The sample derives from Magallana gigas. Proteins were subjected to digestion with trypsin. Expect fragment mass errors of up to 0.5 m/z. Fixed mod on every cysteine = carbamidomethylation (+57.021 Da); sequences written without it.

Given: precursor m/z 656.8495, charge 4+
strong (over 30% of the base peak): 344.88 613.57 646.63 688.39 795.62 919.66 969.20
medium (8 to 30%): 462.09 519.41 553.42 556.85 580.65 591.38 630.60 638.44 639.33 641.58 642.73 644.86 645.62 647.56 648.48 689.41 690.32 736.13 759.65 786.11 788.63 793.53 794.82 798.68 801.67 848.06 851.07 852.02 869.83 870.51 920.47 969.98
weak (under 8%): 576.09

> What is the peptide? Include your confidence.
FKELLQDHSMLEVPAVVPELSSR [99%]

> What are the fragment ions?
y6^2	344.88
y4	462.09
b14^3	556.85
b15^3	580.65
y5	591.38
b16^3	613.57
b17^3	646.63
y6	688.39
y6 iso1	689.41
b20^3 or b6	759.65
b13^2	786.11
b21^3	788.63
b15^2	869.83
b16^2	919.66
b17^2	969.20